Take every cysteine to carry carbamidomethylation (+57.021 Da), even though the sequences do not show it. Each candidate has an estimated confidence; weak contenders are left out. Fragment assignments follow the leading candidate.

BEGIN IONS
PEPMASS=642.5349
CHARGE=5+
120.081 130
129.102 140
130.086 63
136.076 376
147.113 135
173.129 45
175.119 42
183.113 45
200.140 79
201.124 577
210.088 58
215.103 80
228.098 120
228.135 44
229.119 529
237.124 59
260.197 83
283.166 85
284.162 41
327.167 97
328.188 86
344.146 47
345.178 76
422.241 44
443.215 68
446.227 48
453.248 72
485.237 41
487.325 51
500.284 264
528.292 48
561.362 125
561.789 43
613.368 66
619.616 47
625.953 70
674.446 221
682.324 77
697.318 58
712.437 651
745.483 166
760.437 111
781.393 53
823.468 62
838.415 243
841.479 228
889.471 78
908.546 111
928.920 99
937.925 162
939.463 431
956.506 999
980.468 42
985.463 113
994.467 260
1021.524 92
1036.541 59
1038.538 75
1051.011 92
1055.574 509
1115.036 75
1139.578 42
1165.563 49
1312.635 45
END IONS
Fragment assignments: no assignments
Peptide call: unassigned

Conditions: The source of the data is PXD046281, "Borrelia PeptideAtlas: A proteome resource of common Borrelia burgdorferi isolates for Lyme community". This sample is of Borreliella burgdorferi origin. Recorded for this sample: run type: fraction series; strain: B31-5A4; extract: total proteome, high pH reversed-phase fractionation; fraction: fraction 14.